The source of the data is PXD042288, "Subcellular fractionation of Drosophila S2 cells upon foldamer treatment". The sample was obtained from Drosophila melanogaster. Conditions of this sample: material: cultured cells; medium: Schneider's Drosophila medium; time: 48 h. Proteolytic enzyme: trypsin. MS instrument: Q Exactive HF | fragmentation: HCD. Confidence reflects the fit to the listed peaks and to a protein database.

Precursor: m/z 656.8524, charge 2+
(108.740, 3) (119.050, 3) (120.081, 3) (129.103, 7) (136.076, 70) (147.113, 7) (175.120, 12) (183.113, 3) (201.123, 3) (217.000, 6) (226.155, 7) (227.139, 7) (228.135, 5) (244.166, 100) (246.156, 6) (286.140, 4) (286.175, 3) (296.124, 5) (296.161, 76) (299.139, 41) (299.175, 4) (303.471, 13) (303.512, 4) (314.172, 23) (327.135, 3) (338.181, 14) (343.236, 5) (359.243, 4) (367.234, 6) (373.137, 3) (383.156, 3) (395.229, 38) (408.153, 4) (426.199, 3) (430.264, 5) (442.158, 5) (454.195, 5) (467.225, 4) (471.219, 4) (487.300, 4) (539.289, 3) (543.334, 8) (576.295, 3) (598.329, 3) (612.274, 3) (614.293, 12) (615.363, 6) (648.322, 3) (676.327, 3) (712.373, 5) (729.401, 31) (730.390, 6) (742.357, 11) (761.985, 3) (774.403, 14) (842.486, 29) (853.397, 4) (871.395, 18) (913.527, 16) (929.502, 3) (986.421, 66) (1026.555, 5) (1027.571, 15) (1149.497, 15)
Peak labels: 175.12 is y1, 246.16 is y2, 286.14 is b3, 359.24 is y3, 383.16 is b4-NH3, 454.20 is b5-NH3, 471.22 is b5, 487.30 is y4, 598.33 is y5-NH3, 615.36 is y5, 712.37 is y6-NH3, 729.40 is y6, 842.49 is y7, 913.53 is y8, 1027.57 is y9
ID: GDLNALNQQIAR
Assignment confidence: almost certain, 99%
Modifications: none
Precursor mass error: +0.6 ppm
Source protein: Syntaxin-5 (Syx5, Q24509)
Position in protein: 247-258
Organism: Drosophila melanogaster